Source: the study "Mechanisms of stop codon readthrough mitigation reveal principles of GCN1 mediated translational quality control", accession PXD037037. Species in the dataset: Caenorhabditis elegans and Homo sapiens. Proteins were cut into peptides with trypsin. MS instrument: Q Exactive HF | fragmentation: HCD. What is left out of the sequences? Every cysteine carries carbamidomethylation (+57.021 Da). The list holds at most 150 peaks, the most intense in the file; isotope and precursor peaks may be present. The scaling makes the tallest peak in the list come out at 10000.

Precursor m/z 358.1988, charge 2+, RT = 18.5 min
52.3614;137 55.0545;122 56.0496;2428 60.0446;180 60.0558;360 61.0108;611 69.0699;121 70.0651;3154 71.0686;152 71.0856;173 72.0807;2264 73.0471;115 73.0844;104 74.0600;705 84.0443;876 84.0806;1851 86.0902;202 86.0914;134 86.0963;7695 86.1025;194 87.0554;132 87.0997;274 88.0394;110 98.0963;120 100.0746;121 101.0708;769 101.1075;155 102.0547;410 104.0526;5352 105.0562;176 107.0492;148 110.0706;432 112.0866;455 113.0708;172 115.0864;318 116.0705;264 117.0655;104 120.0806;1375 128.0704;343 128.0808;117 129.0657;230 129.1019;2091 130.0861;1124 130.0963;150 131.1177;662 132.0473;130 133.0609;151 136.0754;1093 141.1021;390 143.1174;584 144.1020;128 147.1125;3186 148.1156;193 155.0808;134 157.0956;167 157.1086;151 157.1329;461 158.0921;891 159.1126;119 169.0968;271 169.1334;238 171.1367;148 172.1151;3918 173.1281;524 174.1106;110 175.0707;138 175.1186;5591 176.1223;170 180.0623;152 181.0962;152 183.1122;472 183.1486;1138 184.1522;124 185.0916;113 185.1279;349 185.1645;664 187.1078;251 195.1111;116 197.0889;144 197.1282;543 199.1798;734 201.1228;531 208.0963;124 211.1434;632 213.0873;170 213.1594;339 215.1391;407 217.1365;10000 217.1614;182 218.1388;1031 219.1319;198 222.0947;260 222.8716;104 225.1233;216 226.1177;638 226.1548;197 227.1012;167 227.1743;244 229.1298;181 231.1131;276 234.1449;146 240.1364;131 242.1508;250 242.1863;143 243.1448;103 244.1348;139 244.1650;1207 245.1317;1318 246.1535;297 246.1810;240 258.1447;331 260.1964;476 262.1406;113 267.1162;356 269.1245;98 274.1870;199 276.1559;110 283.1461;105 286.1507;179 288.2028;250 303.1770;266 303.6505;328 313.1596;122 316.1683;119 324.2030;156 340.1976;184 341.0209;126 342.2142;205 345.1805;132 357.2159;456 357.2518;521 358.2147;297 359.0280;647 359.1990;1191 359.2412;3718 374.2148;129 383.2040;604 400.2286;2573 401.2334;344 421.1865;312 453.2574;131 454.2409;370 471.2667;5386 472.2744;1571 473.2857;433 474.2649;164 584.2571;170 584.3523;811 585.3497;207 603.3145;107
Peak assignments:
- 217.1365: a2
- 86.0963: immonium L/I
- 175.1186: y1
- 471.2667: y5
- 104.0526: immonium M
- 70.0651: immonium P
- 400.2286: y4
- 472.2744: y5 isotope
- 245.1317: b2
- 218.1388: a2 isotope
- 158.0921: y1-NH3
- 584.3523: y6
- 101.0708: GA-CO internal
- 226.1177: APG internal
- 383.2040: y4-NH3
- 157.1329: LA-CO internal
- 112.0866: immonium R-NH3
- 141.1021: AP-CO internal
- 454.2409: y5-NH3
- 185.1279: LA internal
- 401.2334: y4 isotope
- 246.1535: y2
- 87.0997: immonium L/I isotope
- 169.0968: AP internal
- 303.1770: y3
- 129.0657: GA internal
- 229.1298: y2-NH3
- 286.1507: y3-NH3
- 105.0562: immonium M isotope
- 176.1223: y1 isotope
- 71.0686: immonium P isotope
- 157.1086: y1-H2O
- 155.0808: PG internal
- 316.1683: b3
Ranking:
1) MLAPGAR - 0.75
Observed mass: 714.383 Da